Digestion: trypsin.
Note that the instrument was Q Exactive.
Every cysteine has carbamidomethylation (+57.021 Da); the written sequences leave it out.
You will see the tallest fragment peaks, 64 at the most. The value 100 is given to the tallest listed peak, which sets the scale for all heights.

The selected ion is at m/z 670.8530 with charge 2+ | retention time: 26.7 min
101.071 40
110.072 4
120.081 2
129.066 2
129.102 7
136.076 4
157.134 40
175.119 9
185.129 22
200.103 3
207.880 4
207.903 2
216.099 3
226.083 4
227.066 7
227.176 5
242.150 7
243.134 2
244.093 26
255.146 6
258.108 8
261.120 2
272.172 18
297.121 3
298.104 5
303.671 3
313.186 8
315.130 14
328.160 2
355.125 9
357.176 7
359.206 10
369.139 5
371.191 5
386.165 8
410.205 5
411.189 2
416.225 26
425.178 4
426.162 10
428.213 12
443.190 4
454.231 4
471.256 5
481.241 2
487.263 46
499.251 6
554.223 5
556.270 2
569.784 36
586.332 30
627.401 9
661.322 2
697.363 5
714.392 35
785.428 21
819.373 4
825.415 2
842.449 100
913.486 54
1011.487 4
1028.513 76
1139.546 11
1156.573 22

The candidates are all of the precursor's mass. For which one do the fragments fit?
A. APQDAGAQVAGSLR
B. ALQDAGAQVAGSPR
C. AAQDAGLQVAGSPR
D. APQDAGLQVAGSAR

B, peptide ALQDAGAQVAGSPR.

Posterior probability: 0.99
Fragment annotation: y1 = 175.119, y2 = 272.172, y3 = 359.206, y4 = 416.225, y5 = 487.263, y6 = 586.332, y7 = 714.392, y8 = 785.428, y9 = 842.449, y10 = 913.486, y11 = 1028.513, y12 = 1156.573, b2 = 185.129, b3 = 313.186, b4 = 428.213, b5 = 499.251, b6 = 556.270, y2-17 = 255.146, y7-17 = 697.363, y9-17 = 825.415, y11-17 = 1011.487, y12-17 = 1139.546, y12-18^2 = 569.784, b4-18 = 410.205, b4-17 = 411.189, b5-18 = 481.241, a2 = 157.134, a5 = 471.256, AG internal = 129.066, AQ internal = 200.103, AGS internal = 216.099, LQ internal = 242.150, QD internal = 244.093, QDA internal = 315.130, AGAQ internal = 328.160, LQD internal = 357.176, Q immonium = 101.071